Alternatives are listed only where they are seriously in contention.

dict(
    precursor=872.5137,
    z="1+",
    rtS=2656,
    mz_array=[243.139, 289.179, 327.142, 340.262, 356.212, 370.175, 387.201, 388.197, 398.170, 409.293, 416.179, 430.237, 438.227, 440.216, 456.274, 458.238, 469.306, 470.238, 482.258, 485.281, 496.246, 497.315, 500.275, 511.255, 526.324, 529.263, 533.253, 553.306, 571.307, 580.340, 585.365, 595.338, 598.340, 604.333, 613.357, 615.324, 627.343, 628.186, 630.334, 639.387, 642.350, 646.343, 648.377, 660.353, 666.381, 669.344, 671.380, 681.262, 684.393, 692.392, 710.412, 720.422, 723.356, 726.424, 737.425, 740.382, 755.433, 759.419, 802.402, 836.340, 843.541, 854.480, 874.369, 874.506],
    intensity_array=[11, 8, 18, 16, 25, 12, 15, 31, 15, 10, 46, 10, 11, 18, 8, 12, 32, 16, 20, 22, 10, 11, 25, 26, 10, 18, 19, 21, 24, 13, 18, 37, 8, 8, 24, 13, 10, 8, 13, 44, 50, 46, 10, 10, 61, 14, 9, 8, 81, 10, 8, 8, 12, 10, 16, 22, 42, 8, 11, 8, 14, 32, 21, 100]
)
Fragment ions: 533.253 -> y(6) | 646.343 -> y(7) +L | 759.419 -> y(8) +I | 340.262 -> b(3) +IIL | 469.306 -> b(4) +E | 526.324 -> b(5) +G | 613.357 -> b(6) +S | 684.393 -> b(7) +A | 755.433 -> b(8) +A | 666.381 -> b(7)-H2O | 737.425 -> b(8)-H2O | 585.365 -> a(6)
Candidate: IILEGSAAV
Estimated confidence: 99%
Also possible: -
PTMs: none | Theoretical neutral mass: 871.5015 Da | Error: +5.7 ppm | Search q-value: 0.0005 | Organism: Homo sapiens | Neutral mass: 871.506 Da | Residues the ladder does not order: none

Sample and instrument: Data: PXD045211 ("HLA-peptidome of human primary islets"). The sample under study is from Homo sapiens. Sample details: material: pancreatic islets; clinical group: non-diabetic donor; treatment: none (untreated); extract: HLA class I-bound peptides (W6/32 immunoprecipitation). The samples were not digested with a protease. These spectra were measured on timsTOF SCP.